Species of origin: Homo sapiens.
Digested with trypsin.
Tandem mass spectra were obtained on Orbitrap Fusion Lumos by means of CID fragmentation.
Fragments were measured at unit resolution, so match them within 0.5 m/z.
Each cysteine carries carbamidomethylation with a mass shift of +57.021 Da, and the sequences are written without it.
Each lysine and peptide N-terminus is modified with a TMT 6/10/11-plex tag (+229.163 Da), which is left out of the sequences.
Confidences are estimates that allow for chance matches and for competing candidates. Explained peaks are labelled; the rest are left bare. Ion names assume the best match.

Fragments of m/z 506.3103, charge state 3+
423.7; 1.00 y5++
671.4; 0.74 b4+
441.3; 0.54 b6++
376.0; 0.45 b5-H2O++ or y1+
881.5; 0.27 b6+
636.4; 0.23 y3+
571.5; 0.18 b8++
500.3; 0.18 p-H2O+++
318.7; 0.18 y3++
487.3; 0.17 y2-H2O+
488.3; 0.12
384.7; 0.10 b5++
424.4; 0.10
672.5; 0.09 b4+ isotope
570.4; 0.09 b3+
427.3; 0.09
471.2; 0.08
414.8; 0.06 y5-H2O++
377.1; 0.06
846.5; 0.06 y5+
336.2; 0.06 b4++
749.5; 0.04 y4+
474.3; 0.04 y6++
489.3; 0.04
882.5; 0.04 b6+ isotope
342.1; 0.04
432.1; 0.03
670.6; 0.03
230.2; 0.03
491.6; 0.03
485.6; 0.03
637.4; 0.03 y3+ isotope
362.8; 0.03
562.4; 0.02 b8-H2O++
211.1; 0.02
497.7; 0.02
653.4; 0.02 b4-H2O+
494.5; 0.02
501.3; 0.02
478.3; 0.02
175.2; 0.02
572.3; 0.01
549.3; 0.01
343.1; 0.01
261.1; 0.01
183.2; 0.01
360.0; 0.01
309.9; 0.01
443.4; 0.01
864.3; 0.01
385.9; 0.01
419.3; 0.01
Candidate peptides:
* NLLTPLMEK (firm, 99%)
PTMs: only the fixed ones; Molecular formula: C63[13C]8H123N13[15N]2O18S; Error: -0.6 ppm; Stretches of unproven order: N1-L3, M7-E8